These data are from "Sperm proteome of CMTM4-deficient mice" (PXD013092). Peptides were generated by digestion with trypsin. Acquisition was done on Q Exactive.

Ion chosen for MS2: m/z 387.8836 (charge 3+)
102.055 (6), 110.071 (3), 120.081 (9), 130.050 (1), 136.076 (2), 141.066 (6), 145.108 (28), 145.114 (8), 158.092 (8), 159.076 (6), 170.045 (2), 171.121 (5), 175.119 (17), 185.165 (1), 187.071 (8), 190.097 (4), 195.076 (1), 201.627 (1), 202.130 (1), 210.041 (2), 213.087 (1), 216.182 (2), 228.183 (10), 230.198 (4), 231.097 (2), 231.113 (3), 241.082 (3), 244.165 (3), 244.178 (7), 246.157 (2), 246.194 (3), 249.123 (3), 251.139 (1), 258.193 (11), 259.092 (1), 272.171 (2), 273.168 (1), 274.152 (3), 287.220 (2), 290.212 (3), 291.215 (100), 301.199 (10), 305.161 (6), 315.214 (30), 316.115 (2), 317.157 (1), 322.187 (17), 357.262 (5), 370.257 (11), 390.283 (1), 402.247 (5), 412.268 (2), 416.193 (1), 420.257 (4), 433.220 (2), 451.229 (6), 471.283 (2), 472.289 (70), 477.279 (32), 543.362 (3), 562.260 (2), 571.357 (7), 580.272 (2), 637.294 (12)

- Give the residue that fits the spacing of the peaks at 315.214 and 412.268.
  A residue mass of 97.053, that of proline (P), matches the observed gap of 97.054.

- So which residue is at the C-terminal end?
  It is arginine (R).

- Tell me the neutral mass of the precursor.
  1160.629 Da, i.e. (m/z − 1.00728) × 3.

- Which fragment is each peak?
  - y(1) +R, 175.12
- y(2) +F, 322.19
- y(3) +E, 451.23
- y(4) +E, 580.27
- y(5) +G, 637.29
- b(1) +(+144.10)-V, 244.18
- b(2) +A, 315.21
- b(3) +P, 412.27
- y(1)-NH3, 158.09
- y(2)-NH3, 305.16
- y(3)-H2O, 433.22
- y(4)-H2O, 562.26
- a(1), 216.18
- a(2), 287.22
- internal GEE, 316.12
- imm. E, 102.06
- imm. F, 120.08
- intact tag, 145.11

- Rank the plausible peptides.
  (+144.10)-VAPLGEEFR (prob. 0.99)

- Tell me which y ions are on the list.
  y1, y2, y3, y4 and y5.

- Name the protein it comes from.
  Apolipoprotein A-I (APOA1, P15497, Bos taurus), residues 142 to 150.

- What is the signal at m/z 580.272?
  The ion observed at m/z 580.272 is y(4). It represents the last 4 residues (EEFR), charge 1+.